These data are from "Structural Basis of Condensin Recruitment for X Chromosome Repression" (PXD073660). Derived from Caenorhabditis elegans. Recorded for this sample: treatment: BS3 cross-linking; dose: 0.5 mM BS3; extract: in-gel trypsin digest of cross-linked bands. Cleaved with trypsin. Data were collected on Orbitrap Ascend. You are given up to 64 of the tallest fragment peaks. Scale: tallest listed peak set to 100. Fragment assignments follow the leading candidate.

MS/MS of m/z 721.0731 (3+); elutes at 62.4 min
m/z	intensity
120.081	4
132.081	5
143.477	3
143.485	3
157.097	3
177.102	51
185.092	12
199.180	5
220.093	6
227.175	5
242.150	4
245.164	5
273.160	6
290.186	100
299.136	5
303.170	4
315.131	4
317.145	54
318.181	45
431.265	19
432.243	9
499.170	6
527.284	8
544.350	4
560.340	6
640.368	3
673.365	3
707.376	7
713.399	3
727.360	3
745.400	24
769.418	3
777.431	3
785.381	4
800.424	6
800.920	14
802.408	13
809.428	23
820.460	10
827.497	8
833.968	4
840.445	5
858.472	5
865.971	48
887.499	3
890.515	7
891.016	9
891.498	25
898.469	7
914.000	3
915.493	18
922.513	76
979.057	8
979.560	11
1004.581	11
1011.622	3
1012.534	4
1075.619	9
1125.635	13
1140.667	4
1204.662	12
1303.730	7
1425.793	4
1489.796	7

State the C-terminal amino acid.
K, lysine.

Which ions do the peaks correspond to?
432.24 is y4; 560.34 is y5; 707.38 is y6; 820.46 is y7; 891.50 is y8; 1004.58 is y9; 1075.62 is y10; 1204.66 is y11; 1303.73 is y12; 1489.80 is y14; 745.40 is y14^2; 809.43 is y15^2; 865.97 is y16^2; 922.51 is y17^2; 979.06 is y18^2; 318.18 is b2; 431.27 is b3; 544.35 is b4; 858.47 is b7; 914.00 is b16^2; 827.50 is y8-CH4SO; 1011.62 is y10-CH4SO; 1140.67 is y11-CH4SO; 1425.79 is y14-CH4SO; 713.40 is y14-CH4SO^2; 777.43 is y15-CH4SO^2; 800.42 is y15-H2O^2; 800.92 is y15-NH3^2; 833.97 is y16-CH4SO^2; 890.52 is y17-CH4SO^2; 177.10 is a1; 290.19 is a2; 199.18 is int. LI-CO; 227.18 is int. LI; 242.15 is int. LQ; 315.13 is int. QGE; 120.08 is imm. F; 891.02 is y17-CH4SO^2 13C; 979.56 is y18^2 13C

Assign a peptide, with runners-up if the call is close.
(+57.02)-FLILQGEVEAIALM(+15.99)KPTSK
Estimated probability: 0.85